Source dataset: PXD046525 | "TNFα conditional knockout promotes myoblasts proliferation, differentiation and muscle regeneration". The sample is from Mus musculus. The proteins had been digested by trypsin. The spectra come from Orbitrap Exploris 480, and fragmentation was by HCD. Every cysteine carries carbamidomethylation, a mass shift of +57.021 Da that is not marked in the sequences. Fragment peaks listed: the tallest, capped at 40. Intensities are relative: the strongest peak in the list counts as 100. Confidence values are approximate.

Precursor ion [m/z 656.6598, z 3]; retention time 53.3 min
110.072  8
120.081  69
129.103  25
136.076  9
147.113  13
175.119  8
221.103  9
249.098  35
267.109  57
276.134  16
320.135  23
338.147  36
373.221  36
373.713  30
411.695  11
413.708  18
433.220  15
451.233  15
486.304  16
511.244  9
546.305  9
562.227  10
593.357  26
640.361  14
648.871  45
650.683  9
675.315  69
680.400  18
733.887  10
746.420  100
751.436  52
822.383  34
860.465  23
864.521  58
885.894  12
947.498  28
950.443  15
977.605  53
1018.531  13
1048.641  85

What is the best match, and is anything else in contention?
1) KCASDIFQASNPYLPTR 99%

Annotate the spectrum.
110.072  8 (unassigned)
120.081  69 (imm F)
129.103  25 (unassigned)
136.076  9 (imm Y)
147.113  13 (unassigned)
175.119  8 (y1)
221.103  9 (unassigned)
249.098  35 (unassigned)
267.109  57 (unassigned)
276.134  16 (int FQ)
320.135  23 (unassigned)
338.147  36 (unassigned)
373.221  36 (y3)
373.713  30 (y6++)
411.695  11 (b7++)
413.708  18 (unassigned)
433.220  15 (unassigned)
451.233  15 (unassigned)
486.304  16 (y4)
511.244  9 (b9++)
546.305  9 (unassigned)
562.227  10 (b5)
593.357  26 (unassigned)
640.361  14 (unassigned)
648.871  45 (unassigned)
650.683  9 (unassigned)
675.315  69 (b6)
680.400  18 (unassigned)
733.887  10 (unassigned)
746.420  100 (y6)
751.436  52 (unassigned)
822.383  34 (b7)
860.465  23 (y7)
864.521  58 (unassigned)
885.894  12 (unassigned)
947.498  28 (y8)
950.443  15 (b8)
977.605  53 (unassigned)
1018.531  13 (y9)
1048.641  85 (unassigned)